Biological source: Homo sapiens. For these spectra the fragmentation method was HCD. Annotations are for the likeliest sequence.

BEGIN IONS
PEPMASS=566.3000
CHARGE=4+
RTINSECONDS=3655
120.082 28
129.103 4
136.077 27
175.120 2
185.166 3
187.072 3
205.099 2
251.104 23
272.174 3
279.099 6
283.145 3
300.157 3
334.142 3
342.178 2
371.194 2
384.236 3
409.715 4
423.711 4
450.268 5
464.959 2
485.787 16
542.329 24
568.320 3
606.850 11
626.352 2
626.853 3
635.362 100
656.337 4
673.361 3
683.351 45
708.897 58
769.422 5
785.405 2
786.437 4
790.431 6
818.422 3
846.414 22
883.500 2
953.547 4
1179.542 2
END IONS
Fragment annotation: y1 +R (175.120); y2 +P (272.174); y5 +MNR (673.361); y6 +L (786.437); y7^2+ +L (450.268); y8^2+ +A (485.787); y9^2+ +I (542.329); y10^2+ +E (606.850); y11^2+ +G (635.362); y12^2+ +F (708.897); y13^2+ +Y (790.431); b4 (384.236); b6 +PS (568.320); b7 +D (683.351); b7^2+ (342.178); b8 +Y (846.414); b8^2+ (423.711); b11 +FGE (1179.542); y5-NH3 (656.337); y6-NH3 (769.422); y8-NH3 (953.547); y11-H2O^2+ (626.352); y11-NH3^2+ (626.853); a8 (818.422); internal-GE (187.072); internal-FG (205.099); internal-DY-CO (251.104); internal-DY (279.099); internal-GEI (300.157); internal-FGE (334.142); internal-GEIA (371.194); immonium F (120.082); immonium Y (136.077)
Plausible peptides:
* GRLGPSDYFGEIALLMNRPR	good, 90%
Mods: none | Formula: C100H160N30O28S | Calculated mass: 2261.1739 Da | Precursor error: -1.3 ppm | Explained intensity: 96% | Backbone bonds with an ion: 13 of 19 | Precursor neutral mass: 2261.171 Da | Order taken from the database: G1-G4, P5-S6, M16-R18